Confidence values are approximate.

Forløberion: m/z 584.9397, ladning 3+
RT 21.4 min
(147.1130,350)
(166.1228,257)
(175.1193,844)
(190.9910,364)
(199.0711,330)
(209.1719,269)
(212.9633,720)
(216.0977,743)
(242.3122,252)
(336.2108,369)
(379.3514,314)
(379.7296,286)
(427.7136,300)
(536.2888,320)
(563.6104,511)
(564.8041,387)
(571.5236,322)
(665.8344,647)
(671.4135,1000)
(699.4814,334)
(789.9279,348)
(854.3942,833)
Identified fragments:
mz,ion
175.1193,y1
671.4135,y6
336.2108,y6++
379.7296,y7++
536.2888,y10++
564.8041,y11++
665.8344,y13++
563.6104,precursor-CH4SO+++
Best hit: STSM[Oxidation]DSGPSESPASLKR
Probability: 90%
Modified residues: oxidation on M4 | Elemental formula: C69H117N21O30S | Monoisotopic mass: 1751.7996 Da | Share of listed intensity explained: 43% | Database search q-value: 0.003 | Organism: Bos taurus

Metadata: The analysed material came from Bos taurus. Experimental condition: strain: German Holstein; material: kidney cortex and medulla; medium: total mixed ration, 15% crude protein. The protein sample was treated with trypsin for digestion. Instrument used: Q Exactive HF.